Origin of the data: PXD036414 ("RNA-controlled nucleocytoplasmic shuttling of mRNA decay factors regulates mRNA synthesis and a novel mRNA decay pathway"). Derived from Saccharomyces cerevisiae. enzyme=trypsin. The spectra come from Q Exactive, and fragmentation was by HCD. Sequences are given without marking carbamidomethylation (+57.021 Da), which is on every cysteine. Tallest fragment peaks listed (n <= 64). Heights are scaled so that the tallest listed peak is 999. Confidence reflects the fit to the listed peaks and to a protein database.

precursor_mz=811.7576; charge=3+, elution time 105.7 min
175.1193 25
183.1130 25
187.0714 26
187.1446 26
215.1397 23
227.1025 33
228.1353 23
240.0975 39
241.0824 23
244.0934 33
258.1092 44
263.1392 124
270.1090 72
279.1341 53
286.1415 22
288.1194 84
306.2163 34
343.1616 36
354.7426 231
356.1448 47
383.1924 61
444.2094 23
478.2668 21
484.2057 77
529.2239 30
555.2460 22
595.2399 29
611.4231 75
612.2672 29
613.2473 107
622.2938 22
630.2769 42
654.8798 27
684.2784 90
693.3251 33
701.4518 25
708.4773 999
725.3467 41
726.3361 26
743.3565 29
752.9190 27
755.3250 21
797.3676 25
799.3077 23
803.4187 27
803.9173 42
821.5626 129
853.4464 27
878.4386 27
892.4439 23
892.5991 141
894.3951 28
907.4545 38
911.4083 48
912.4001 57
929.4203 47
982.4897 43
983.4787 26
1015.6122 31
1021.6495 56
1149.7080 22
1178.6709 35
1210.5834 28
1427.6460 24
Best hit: DATINDIDAPEEQEAIPPLLLR
Estimated probability: 99%
Modified residues: none
Error: +3.1 ppm
Intensity explained: 73%
Protein: ATP-dependent helicase NAM7 (NAM7, P30771)
Taxon: Saccharomyces cerevisiae
Measured neutral mass: 2432.251 Da
Ion assignments:
175.1193 → y1
611.4231 → y5
306.2163 → y5(2+)
708.4773 → y6
354.7426 → y6(2+)
821.5626 → y7
892.5991 → y8
1021.6495 → y9
1149.7080 → y10
752.9190 → y13(2+)
187.0714 → b2
288.1194 → b3
630.2769 → b6
743.3565 → b7
929.4203 → b9
270.1090 → b3-18
383.1924 → b4-18
612.2672 → b6-18
613.2473 → b6-17
725.3467 → b7-18
726.3361 → b7-17
911.4083 → b9-18
912.4001 → b9-17
187.1446 → internal-TI-28
215.1397 → internal-TI
227.1025 → internal-PE
228.1353 → internal-IN
240.0975 → internal-EQ-18
258.1092 → internal-EQ
343.1616 → internal-IND
356.1448 → internal-PEE
444.2094 → internal-TIND
484.2057 → internal-PEEQ